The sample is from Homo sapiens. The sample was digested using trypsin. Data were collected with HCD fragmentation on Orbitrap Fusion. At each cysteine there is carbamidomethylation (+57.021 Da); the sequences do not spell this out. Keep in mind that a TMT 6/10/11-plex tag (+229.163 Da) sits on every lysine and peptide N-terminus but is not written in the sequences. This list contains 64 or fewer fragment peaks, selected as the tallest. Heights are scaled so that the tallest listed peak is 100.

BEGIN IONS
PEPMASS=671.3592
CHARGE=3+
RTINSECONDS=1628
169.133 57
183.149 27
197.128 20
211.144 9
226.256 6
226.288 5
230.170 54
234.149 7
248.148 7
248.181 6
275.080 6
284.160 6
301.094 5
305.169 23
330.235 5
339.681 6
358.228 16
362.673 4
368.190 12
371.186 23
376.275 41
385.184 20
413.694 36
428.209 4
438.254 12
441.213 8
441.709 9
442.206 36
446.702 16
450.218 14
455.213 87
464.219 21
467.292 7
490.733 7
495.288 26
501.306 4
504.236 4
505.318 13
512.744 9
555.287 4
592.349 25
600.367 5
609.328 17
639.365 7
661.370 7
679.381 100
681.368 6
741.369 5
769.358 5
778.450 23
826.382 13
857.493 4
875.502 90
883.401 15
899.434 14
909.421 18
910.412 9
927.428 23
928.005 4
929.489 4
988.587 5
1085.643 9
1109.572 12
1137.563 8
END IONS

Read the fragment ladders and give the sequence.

For the precursor at m/z 671.3592 in charge state 3+, the neutral mass is 2011.056 Da.

Take water plus a proton (19.018) as the start and read the y series from the C-terminus:
y1 376.275: +357.257 = K(+229.16)
y2 505.318: +129.043 = E
y3 592.349: +87.031 = S
y4 679.381: +87.032 = S
y5 778.450: +99.069 = V
y6 875.502: +97.052 = P
y7 988.587: +113.085 = L/I
y8 1085.643: +97.056 = P
What remains between the final y ion and the whole peptide (MH+)? 926.42 = an unresolved gap

The b series is read from the N-terminus and starts from a proton (1.007):
b1 358.228: +357.221 = Q with the terminal +229.16
b2 495.288: +137.060 = H
b3 609.328: +114.040 = N
b4 769.358: +160.030 = C(+57.02)
b5 826.382: +57.024 = G
b6 927.428: +101.046 = T
b8 1137.563: +210.135 = a mass that would fit L/I + P

The matched peptide is QHNCGTPLPVSSEK, calculated mass 2011.056 Da. The ladders do not distinguish L from I.

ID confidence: confident, 99%
Peak assignments: PV-CO internal 169.133 | PL-CO internal 183.149 | PV internal 197.128 | PL internal 211.144 | whole tag 230.170 | b(2)^2 248.148 | NC internal 275.080 | PVS internal 284.160 | b(3)^2 305.169 | a(1) 330.235 | b(1) 358.228 | y(1) 376.275 | b(4)^2 385.184 | b(5)^2 413.694 | y(6)^2 438.254 | b(6)-H2O^2 455.213 | b(6)^2 464.219 | a(2) 467.292 | b(2) 495.288 | b(7)-NH3^2 504.236 | y(2) 505.318 | b(7)^2 512.744 | y(3) 592.349 | b(3) 609.328 | y(4)-H2O 661.370 | y(4) 679.381 | a(4) 741.369 | b(4) 769.358 | y(5) 778.450 | b(5) 826.382 | y(6)-H2O 857.493 | y(6) 875.502 | a(6) 899.434 | b(6)-H2O 909.421 | b(6) 927.428 | y(7) 988.587 | y(8) 1085.643 | a(8) 1109.572 | b(8) 1137.563